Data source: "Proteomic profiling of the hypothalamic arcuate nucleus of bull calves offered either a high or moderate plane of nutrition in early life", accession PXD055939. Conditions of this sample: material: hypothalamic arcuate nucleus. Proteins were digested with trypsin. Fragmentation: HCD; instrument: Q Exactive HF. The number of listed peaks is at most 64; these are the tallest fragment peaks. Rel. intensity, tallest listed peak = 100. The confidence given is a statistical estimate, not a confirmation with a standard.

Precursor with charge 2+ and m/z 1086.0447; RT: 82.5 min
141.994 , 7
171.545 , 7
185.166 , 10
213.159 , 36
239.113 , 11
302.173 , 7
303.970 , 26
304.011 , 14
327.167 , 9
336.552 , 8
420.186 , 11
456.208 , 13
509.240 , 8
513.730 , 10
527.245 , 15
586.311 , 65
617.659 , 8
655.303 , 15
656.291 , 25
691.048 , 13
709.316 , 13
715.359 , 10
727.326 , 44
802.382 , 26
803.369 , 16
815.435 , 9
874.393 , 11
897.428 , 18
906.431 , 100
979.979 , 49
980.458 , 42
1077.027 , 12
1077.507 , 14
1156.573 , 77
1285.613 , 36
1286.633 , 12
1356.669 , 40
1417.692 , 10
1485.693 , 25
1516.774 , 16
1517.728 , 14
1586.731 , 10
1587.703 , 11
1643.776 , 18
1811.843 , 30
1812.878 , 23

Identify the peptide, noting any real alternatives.
VLFPAGTEAEAPSVSEPGAWR (99%)

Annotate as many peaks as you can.
- 586.31: y5
- 715.36: y6 +E
- 802.38: y7 +S
- 1156.57: y11
- 1285.61: y12 +E
- 1356.67: y13 +A
- 1485.69: y14 +E
- 1586.73: y15 +T
- 1643.78: y16 +G
- 1811.84: y18 +PA
- 906.43: y18^2
- 979.98: y19^2 +F
- 213.16: b2 +VL
- 815.44: b8
- 897.43: y18-H2O^2
- 185.17: a2
- 1077.03: precursor-H2O^2
- 327.17: internal PAGT
- 456.21: internal PAGTE
- 527.25: internal PAGTEA

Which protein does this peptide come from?
Synemin (SYNM, E1BIS6), residues 1530 to 1550.

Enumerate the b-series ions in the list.
b2 and b8.